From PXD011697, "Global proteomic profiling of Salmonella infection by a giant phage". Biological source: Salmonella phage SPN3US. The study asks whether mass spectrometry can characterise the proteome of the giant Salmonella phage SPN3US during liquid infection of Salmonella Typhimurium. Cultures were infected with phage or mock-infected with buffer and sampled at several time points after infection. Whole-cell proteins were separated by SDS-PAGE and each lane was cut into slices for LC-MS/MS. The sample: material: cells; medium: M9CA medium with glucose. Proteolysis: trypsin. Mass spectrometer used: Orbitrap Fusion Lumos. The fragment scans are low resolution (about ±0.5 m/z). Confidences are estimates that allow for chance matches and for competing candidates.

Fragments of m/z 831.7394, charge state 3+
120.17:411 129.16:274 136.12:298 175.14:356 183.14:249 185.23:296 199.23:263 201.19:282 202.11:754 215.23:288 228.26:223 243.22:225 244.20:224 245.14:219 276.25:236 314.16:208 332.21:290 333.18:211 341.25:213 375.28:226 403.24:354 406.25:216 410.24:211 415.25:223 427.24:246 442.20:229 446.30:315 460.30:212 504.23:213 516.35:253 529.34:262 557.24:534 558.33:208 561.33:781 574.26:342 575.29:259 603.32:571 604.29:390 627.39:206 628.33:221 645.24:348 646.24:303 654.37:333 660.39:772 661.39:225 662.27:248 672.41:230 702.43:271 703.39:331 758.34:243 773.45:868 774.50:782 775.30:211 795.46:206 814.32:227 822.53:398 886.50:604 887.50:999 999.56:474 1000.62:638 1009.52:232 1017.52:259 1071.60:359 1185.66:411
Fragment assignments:
175.14 y1 +R
276.25 y2 +T
375.28 y3 +V
446.30 y4 +A
561.33 y5 +N(deam)
660.39 y6 +V
773.45 y7 +I
1017.52 y9 +DE
314.16 b3 +VDV
672.41 b7
1009.52 y19-H2O(2+)
654.37 b7-H2O
661.39 y6 13C
Proposed sequence: VDVGSTLVESAGETMDEIVN(deam)AVTR
Confidence: strong, 90%
Molecular formula: C103H173N27O42S; Calculated monoisotopic mass: 2492.1952 Da; Precursor error: +0.5 ppm; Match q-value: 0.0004; Precursor neutral mass: 2492.196 Da